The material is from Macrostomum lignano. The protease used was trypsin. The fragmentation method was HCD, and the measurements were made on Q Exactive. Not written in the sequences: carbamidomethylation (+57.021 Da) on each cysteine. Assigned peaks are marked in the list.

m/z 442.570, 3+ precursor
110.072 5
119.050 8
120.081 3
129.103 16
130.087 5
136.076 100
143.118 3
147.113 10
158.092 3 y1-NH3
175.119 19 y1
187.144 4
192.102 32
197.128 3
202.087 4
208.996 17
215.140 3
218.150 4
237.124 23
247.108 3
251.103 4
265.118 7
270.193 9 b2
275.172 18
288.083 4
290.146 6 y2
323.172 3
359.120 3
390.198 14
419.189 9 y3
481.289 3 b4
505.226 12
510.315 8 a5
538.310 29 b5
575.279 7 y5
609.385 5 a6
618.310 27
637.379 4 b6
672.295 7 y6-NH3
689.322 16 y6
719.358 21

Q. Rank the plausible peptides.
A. {"RIPNGVNGVEDR": "99%"}
Probable co-eluting peptide: YTLDDGAK (2+, m/z 441.71): y1 147.113, y2 218.150, b2 265.118, y3 275.172, y4 390.198, y5 505.226, y6 618.310, y7 719.358